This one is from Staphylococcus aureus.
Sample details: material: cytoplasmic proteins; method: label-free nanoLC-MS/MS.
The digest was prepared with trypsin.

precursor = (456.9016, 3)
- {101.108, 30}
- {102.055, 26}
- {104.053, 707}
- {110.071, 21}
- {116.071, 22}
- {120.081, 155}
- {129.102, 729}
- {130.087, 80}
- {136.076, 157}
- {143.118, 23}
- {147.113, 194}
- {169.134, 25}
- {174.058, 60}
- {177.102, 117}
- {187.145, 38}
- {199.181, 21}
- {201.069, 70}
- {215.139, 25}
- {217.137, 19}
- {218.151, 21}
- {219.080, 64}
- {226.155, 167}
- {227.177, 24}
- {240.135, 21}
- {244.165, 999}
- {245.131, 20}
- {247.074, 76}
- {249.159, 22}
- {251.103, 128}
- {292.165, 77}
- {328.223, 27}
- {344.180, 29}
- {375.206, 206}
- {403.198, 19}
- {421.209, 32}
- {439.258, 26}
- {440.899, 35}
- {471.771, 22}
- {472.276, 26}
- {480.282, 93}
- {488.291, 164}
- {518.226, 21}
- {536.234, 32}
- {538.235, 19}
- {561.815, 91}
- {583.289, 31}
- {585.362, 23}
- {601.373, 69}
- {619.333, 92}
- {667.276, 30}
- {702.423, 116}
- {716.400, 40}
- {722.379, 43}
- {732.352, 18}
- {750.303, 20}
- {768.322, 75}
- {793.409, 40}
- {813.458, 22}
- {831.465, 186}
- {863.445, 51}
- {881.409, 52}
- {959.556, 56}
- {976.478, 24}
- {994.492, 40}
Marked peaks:
m/z 101.11: imm K
m/z 102.06: imm E
m/z 104.05: imm M
m/z 129.10: y1-H2O
m/z 130.09: y1-NH3
m/z 136.08: imm Y
m/z 147.11: y1
m/z 187.15: TL-CO internal
m/z 199.18: LL-CO internal
m/z 215.14: TL internal
m/z 217.14: LM-CO internal
m/z 219.08: a2
m/z 226.16: y2-H2O
m/z 227.18: LL internal
m/z 244.17: y2
m/z 245.13: LM internal
m/z 247.07: b2
m/z 292.17: YK internal
m/z 328.22: TLL internal
m/z 344.18: ETL internal
m/z 375.21: y3
m/z 403.20: YKE-H2O internal
m/z 421.21: YKE internal
m/z 471.77: y8-NH3²⁺
m/z 472.28: KETL internal
m/z 480.28: y8²⁺
m/z 488.29: y4
m/z 536.23: DYKE internal
m/z 538.24: b4
m/z 561.82: y9²⁺
m/z 601.37: y5
m/z 619.33: y10²⁺
m/z 667.28: b5
m/z 702.42: y6
m/z 768.32: b6
m/z 813.46: y7-H2O
m/z 831.47: y7
m/z 881.41: b7
m/z 959.56: y8
m/z 976.48: b8-H2O
m/z 994.49: b8
Candidate sequences:
1. MDYKETLLMPK (confidence 0.99)
Elemental formula: C61H101N13O18S2; Cleavages seen: 10 of 10